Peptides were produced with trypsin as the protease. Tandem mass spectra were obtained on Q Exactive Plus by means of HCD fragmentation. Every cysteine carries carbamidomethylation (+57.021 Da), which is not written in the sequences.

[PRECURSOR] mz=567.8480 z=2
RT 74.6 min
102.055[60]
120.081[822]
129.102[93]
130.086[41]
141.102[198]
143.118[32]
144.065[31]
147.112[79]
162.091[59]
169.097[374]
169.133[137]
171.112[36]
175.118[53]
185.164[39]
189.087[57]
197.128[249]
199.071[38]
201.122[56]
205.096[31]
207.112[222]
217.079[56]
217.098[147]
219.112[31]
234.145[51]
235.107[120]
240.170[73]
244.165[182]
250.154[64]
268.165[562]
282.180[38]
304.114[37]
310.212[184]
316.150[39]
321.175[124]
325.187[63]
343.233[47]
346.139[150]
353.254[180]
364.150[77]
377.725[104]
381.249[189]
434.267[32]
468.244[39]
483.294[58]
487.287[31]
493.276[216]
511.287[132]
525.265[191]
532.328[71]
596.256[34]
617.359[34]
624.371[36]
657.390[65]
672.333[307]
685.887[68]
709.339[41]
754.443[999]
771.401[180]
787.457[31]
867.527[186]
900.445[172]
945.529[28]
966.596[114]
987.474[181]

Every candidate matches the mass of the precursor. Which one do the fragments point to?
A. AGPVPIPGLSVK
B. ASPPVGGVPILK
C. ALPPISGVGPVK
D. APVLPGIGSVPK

The answer is D, APVLPGIGSVPK. Count of matched b and y ions: 3 for A, 2 for B, 4 for C and 14 for D.

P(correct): 99%
Annotated peaks: 129.102 is y1-H2O+; 130.086 is y1-NH3+; 141.102 is a2+; 143.118 is GI-CO internal; 147.112 is y1+; 169.097 is b2+; 169.133 is PV-CO internal; 171.112 is GI internal; 197.128 is PV internal; 240.170 is a3+; 244.165 is y2+; 250.154 is b3-H2O+; 268.165 is b3+; 310.212 is PVL internal; 325.187 is PGIG internal; 343.233 is y3+; 353.254 is a4+; 377.725 is y8++; 381.249 is b4+; 434.267 is y9++; 487.287 is y5+; 511.287 is PGIGSV internal; 532.328 is y11++; 657.390 is y7+; 754.443 is y8+; 867.527 is y9+; 966.596 is y10+
Likely co-fragmented peptide: FSEVFGFSSK/2 at m/z 567.78, with 234.145 is y2+; 235.107 is b2+; 321.175 is y3+; 364.150 is b3+; 468.244 is y4+; 525.265 is y5+; 672.333 is y6+; 771.401 is y7+; 900.445 is y8+; 987.474 is y9+